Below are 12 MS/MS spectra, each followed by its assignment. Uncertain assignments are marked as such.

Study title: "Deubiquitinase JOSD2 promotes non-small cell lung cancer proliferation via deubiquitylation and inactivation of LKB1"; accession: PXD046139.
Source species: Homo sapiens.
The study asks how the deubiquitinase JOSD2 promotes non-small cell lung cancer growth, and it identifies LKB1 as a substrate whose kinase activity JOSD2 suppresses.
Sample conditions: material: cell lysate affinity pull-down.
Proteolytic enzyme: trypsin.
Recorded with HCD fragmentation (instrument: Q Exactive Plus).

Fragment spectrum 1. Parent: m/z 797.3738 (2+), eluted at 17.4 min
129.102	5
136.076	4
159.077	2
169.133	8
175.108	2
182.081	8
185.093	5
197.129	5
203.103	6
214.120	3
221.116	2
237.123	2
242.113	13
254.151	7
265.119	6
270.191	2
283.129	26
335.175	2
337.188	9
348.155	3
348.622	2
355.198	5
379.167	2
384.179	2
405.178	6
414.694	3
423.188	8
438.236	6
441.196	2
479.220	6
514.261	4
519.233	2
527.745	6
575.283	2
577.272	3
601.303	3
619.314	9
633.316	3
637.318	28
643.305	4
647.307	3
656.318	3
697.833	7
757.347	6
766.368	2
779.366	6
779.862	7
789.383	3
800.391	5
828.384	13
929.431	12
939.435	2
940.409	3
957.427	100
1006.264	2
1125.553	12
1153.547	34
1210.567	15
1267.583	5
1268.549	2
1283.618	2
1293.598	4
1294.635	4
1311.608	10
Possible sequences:
  LREDENAEPVGTTY (very strong, 99%)
Fragment assignments: 957.427 = b(8) | 1153.547 = b(10) | 637.318 = y(6) | 283.129 = y(2) | 1210.567 = b(11) | 828.384 = b(7) | 1125.553 = a(10) | 929.431 = a(8) | 1311.608 = b(12) | 619.314 = y(6)-H2O | 169.133 = PV-CO internal | 182.081 = y(1) | 423.188 = y(4)-H2O | 254.151 = PVG internal | 697.833 = b(13)-H2O(2+) | 265.119 = y(2)-H2O | 527.745 = b(9)(2+) | 757.347 = b(6) | 479.220 = b(8)(2+) | 203.103 = TT internal | 355.198 = PVGT internal | 185.093 = TT-H2O internal | 800.391 = a(7) | 197.129 = PV internal | 514.261 = b(4) | 1293.598 = b(12)-H2O | 643.305 = b(5) | 136.076 = imm(Y) | 577.272 = b(10)(2+) | 656.318 = b(12)(2+) | 647.307 = b(12)-H2O(2+) | 940.409 = b(8)-NH3 | 414.694 = b(7)(2+) | 1283.618 = a(12) | 766.368 = y(7) | 270.191 = b(2) | 159.077 = GT internal | 519.233 = b(9)-NH3(2+) | 175.108 = TT-CO internal | 441.196 = y(4) | 384.179 = y(3)

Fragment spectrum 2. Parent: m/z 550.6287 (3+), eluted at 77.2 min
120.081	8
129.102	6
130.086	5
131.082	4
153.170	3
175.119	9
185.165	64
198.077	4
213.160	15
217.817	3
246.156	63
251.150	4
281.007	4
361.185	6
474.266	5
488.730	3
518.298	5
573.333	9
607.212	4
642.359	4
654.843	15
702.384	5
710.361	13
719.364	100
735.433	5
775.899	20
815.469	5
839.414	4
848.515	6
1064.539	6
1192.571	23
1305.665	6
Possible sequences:
  VIEASDVVLEVLDAR with a sodium ion in place of a proton (+21.982 Da) (unlocalised) (strong, 90%)
Fragment assignments: 719.364 = y(13)(2+) | 185.165 = a(2) | 246.156 = y(2) | 775.899 = y(14)(2+) | 654.843 = y(12)(2+) | 213.160 = b(2) | 710.361 = y(13)-H2O(2+) | 175.119 = y(1) | 573.333 = y(5) | 361.185 = y(3) | 702.384 = y(6) | 815.469 = y(7) | 474.266 = y(4)

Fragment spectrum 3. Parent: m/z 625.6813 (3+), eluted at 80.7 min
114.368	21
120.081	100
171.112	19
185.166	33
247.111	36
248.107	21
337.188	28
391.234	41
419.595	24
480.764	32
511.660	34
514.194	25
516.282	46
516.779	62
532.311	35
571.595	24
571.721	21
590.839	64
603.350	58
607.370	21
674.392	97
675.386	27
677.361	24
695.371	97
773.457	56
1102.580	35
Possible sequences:
  TPATPGGLPPAAAVAAAAATAK (weak, 60%)
Fragment assignments: 674.392 = y(8) | 695.371 = b(8) | 590.839 = y(14)(2+) | 603.350 = y(7) | 773.457 = y(9) | 532.311 = y(6) | 1102.580 = b(13) | 337.188 = PPAA internal | 677.361 = b(8)-H2O | 171.112 = a(2)

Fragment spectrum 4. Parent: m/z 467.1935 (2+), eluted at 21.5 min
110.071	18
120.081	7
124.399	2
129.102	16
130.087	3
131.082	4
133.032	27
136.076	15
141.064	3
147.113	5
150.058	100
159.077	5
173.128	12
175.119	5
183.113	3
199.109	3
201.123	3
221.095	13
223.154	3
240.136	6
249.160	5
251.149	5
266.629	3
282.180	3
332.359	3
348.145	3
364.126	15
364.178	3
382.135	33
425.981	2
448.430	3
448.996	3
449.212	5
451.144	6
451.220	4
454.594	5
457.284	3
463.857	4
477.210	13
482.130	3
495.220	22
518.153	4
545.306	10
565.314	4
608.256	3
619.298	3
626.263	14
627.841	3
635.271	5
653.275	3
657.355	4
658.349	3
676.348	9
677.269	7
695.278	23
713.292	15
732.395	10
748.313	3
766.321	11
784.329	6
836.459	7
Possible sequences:
  EDHLMSAM (very strong, 98%)
Fragment assignments: 150.058 = y(1) | 382.135 = b(3) | 695.278 = b(6)-H2O | 495.220 = b(4) | 110.071 = imm(H) | 713.292 = b(6) | 364.126 = b(3)-H2O | 626.263 = b(5) | 221.095 = y(2) | 477.210 = b(4)-H2O | 766.321 = b(7)-H2O | 784.329 = b(7) | 159.077 = SA internal | 251.149 = HL internal | 131.082 = SA-CO internal | 141.064 = SA-H2O internal | 223.154 = HL-CO internal | 348.145 = b(6)-H2O(2+)

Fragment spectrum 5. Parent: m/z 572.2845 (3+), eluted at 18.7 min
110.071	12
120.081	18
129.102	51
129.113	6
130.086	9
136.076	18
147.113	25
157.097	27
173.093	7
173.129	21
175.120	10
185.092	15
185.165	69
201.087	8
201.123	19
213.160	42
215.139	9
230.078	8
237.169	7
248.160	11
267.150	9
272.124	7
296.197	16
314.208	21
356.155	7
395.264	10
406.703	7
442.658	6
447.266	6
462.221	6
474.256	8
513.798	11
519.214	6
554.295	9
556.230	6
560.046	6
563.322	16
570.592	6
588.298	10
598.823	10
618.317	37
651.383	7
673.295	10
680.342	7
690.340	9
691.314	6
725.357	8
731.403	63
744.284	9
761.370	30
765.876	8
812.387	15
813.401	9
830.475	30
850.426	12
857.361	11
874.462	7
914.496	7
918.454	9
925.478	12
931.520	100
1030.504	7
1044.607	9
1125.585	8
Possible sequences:
  (+26.02)-ASGNYATVISHNPETK (moderate, 80%)
Fragment assignments: 129.102 = y(1)-H2O | 157.097 = a(2) | 147.113 = y(1) | 314.208 = TVI internal | 136.076 = imm(Y) | 296.197 = TVI-H2O internal | 812.387 = y(7) | 185.092 = b(2) | 925.478 = y(8) | 110.071 = imm(H) | 248.160 = y(2) | 588.298 = y(5) | 673.295 = b(7)-H2O | 598.823 = y(11)(2+) | 554.295 = y(10)-H2O(2+) | 130.086 = y(1)-NH3 | 474.256 = y(4) | 765.876 = y(14)(2+) | 725.357 = y(6) | 1125.585 = y(10) | 356.155 = b(4) | 680.342 = y(12)(2+) | 406.703 = y(7)(2+) | 691.314 = b(7) | 519.214 = b(5)

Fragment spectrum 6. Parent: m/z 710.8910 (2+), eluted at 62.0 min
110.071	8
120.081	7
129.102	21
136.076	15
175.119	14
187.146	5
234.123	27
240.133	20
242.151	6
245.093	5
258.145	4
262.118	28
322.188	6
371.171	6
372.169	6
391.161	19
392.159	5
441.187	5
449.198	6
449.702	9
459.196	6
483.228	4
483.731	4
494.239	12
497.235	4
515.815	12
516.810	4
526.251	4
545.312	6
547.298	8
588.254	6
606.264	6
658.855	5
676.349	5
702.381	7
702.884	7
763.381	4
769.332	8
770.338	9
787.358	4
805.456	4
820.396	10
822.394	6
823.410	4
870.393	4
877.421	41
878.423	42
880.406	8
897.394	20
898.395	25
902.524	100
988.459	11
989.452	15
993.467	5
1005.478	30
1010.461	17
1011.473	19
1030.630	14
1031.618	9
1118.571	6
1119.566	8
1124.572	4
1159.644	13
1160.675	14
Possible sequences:
  NFEKPFLWLAR (very strong, 99%)
Fragment assignments: 902.524 = y(7) | 262.118 = b(2) | 234.123 = a(2) | 391.161 = b(3) | 175.119 = y(1) | 1030.630 = y(8) | 1159.644 = y(9) | 515.815 = y(8)(2+) | 702.884 = p-NH3(2+) 13C | 702.381 = p-NH3(2+) | 120.081 = imm(F) | 545.312 = y(4) | 245.093 = b(2)-NH3 | 805.456 = y(6) | 763.381 = b(6)

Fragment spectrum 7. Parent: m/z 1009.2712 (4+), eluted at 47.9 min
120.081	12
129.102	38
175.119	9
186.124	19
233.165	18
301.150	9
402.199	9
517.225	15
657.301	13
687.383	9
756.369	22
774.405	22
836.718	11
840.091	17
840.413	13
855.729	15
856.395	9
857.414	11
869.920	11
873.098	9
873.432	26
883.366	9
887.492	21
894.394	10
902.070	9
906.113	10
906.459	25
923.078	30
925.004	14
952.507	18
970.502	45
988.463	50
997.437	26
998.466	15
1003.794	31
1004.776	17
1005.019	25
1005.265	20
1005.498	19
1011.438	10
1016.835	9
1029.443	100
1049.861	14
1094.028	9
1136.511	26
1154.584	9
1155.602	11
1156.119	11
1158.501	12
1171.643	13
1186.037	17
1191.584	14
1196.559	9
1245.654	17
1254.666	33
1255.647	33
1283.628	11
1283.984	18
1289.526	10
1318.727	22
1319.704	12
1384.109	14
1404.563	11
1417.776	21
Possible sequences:
  GKDTN(+0.98)GSQFFITTKPTPHLDGHHVVFGQVISGQEVVR (strong, 85%)
Fragment assignments: 1254.666 = y(23)(2+) | 873.432 = b(24)(3+) 13C | 1005.019 = p-NH3(4+) | 774.405 = y(7) | 1318.727 = y(12) | 1417.776 = y(13) | 887.492 = y(8) | 1005.265 = p-NH3(4+) 13C | 186.124 = b(2) | 1245.654 = y(23)-H2O(2+) | 1004.776 = p-H2O(4+) | 517.225 = b(5) | 1049.861 = b(29)(3+) | 1171.643 = y(11) | 120.081 = imm(F) | 1155.602 = y(21)(2+) | 906.113 = b(25)(3+) | 175.119 = y(1) | 687.383 = y(6) | 873.098 = b(24)(3+) | 1094.028 = b(20)(2+) | 1016.835 = b(28)(3+) | 301.150 = b(3) | 402.199 = b(4) | 1196.559 = b(11)

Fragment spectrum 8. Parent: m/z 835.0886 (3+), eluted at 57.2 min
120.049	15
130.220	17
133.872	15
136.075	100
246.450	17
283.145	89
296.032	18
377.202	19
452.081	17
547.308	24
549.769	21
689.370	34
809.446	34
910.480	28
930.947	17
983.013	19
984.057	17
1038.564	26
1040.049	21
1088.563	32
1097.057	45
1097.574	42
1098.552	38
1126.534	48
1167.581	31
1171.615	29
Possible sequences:
  YFDNSFRPVPLEQTYVGITEK (strong, 90%)
Fragment assignments: 136.075 = imm(Y) | 283.145 = a(2) | 1126.534 = b(9) | 1097.057 = y(19)(2+) | 809.446 = y(7) | 689.370 = y(12)(2+) | 1088.563 = y(19)-NH3(2+) | 1167.581 = y(10) | 910.480 = y(8) | 1038.564 = y(9) | 547.308 = y(5) | 377.202 = y(3)

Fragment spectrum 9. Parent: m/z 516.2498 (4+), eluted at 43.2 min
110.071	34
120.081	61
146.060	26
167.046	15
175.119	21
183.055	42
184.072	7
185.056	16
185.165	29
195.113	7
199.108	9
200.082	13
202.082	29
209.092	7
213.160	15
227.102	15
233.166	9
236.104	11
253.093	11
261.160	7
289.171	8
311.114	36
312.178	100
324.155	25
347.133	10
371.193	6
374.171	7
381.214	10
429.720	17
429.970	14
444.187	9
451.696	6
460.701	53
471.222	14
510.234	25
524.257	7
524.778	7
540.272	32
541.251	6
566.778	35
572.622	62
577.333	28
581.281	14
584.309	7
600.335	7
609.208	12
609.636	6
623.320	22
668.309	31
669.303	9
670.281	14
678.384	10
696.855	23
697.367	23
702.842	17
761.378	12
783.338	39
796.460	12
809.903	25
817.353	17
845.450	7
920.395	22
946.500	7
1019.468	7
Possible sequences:
  W(+31.99)QPPEFLLVHDSGPDHR (strong, 90%)
Fragment assignments: 312.178 = y(2) | 572.622 = y(15)(3+) | 120.081 = imm(F) | 460.701 = y(8)(2+) | 783.338 = y(7) | 566.778 = y(10)(2+) | 110.071 = imm(H) | 540.272 = y(14)(3+) | 668.309 = y(6) | 185.165 = LV-CO internal | 809.903 = y(14)(2+) | 510.234 = y(9)(2+) | 324.155 = PPE internal | 696.855 = y(12)(2+) | 920.395 = y(8) | 623.320 = y(11)(2+) | 175.119 = y(1) | 817.353 = b(6) | 429.720 = y(15)(4+) | 227.102 = PE internal | 213.160 = LV internal | 429.970 = y(15)(4+) 13C | 581.281 = y(5) | 670.281 = b(5) | 471.222 = PPEF internal | 761.378 = y(13)(2+) | 253.093 = HD internal | 347.133 = b(2) | 199.108 = PE-CO internal | 233.166 = FL-CO internal | 444.187 = b(3) | 374.171 = PEF internal | 524.257 = y(4) | 195.113 = PP internal | 584.309 = PPEFL internal | 1019.468 = y(9) | 261.160 = FL internal | 600.335 = PEFLL internal | 209.092 = PE-H2O internal | 451.696 = y(8)-H2O(2+)

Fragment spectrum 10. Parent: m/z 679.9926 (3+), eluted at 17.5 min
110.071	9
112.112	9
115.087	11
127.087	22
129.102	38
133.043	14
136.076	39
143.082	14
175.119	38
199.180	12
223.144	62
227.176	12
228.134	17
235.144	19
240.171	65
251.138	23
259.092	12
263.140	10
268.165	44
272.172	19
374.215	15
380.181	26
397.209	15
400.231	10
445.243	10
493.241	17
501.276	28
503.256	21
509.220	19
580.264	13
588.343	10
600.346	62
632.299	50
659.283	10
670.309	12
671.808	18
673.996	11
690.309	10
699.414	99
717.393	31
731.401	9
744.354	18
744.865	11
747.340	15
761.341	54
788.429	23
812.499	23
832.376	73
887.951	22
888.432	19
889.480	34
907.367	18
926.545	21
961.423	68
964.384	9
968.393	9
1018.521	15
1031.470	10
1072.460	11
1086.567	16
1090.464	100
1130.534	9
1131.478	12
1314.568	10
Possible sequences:
  KMEDSVGC(+57.02)LETAEE(+57.02)VKR (very weak, 20%)
  KMEDSVGC(+57.02)LETAEEVK(+57.02)R (very weak, 15%)
Fragment assignments (top candidate): 175.119 = y(1) | 889.480 = y(7) | 717.393 = y(5) | 788.429 = y(6) | 907.367 = b(8) | 1018.521 = y(8) | 747.340 = b(7) | 133.043 = imm(C(cam)) | 1131.478 = b(10)-H2O | 673.996 = p-H2O(3+) | 588.343 = y(4) | 690.309 = b(6) | 445.243 = y(7)(2+)

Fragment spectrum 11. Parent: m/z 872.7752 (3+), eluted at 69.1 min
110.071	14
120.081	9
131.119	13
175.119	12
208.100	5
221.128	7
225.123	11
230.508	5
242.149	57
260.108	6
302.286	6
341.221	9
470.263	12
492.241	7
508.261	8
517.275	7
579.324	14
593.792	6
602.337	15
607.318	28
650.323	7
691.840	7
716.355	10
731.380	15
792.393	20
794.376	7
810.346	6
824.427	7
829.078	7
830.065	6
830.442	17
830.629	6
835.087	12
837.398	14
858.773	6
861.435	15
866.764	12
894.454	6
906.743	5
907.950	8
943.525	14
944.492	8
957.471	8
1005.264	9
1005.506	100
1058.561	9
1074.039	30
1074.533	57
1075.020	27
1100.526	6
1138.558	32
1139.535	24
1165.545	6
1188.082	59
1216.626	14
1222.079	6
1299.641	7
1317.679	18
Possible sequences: no confident match

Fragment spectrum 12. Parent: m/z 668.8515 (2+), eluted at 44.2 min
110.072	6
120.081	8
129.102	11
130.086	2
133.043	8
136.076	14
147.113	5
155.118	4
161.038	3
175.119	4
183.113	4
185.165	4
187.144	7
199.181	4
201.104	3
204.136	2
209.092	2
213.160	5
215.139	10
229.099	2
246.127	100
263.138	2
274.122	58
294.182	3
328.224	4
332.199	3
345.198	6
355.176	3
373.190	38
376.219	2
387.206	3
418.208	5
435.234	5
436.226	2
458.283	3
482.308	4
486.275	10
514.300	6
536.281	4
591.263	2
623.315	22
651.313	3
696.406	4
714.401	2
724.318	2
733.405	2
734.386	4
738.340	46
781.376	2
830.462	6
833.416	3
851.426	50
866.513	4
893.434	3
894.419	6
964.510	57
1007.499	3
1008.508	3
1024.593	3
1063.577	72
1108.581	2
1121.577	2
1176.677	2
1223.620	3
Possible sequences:
  C(+57.02)IVLIDSTPYR (very strong, 99%)
Fragment assignments: 246.127 = a(2) | 1063.577 = y(9) | 274.122 = b(2) | 964.510 = y(8) | 851.426 = y(7) | 738.340 = y(6) | 373.190 = b(3) | 623.315 = y(5) | 136.076 = imm(Y) | 486.275 = b(4) | 133.043 = a(1) | 345.198 = a(3) | 435.234 = y(3) | 213.160 = IV internal | 418.208 = y(3)-NH3 | 175.119 = y(1) | 185.165 = IV-CO internal | 536.281 = y(4) | 833.416 = y(7)-H2O | 458.283 = a(4) | 355.176 = b(3)-H2O